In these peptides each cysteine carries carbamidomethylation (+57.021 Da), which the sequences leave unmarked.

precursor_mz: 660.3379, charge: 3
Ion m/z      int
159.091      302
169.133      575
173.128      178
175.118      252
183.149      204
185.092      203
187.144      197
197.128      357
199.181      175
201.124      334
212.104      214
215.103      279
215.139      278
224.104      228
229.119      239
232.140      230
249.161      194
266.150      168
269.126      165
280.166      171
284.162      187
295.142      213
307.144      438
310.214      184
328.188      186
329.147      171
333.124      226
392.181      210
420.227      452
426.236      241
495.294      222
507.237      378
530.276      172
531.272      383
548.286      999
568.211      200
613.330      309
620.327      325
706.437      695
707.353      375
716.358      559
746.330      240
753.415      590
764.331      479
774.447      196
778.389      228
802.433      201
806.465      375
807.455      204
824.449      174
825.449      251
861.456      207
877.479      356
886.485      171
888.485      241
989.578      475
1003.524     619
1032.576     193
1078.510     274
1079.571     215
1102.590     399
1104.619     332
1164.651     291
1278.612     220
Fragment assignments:
y2: 307.144
internal PVI: 310.214
internal IVD: 328.188
internal VDN: 329.147
y3: 420.227
y4-H2O: 530.276
y4: 548.286
b4: 568.211
b6: 764.331
y6: 774.447
y8: 1003.524
y9: 1102.590
Interpretation: E[+14.0157]TYCPVIVDNLIQLCK - 85%
Modified residues: methylation on E1; Formula: C87H143N21O27S2; Calculated mass: 1977.9904 Da; Matched intensity: 24%; Cleavages seen: 8 of 15; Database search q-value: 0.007; From protein: Large ribosomal subunit protein mL37 (MRPL37, Q9BZE1); Protein's organism: Homo sapiens; Observed mass: 1977.992 Da

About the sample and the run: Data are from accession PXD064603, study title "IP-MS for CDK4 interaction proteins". Organism of origin: Homo sapiens. The sample: strain: HEK-293T; material: cells; genotype: Flag-CDK4 overexpression; treatment: anti-Flag immunoprecipitation; time: 48 h after transfection; extract: Flag M2-agarose pull-down, SDS-PAGE. Proteins were proteolysed with trypsin. Tandem mass spectra were obtained on Orbitrap Fusion Lumos by means of HCD fragmentation.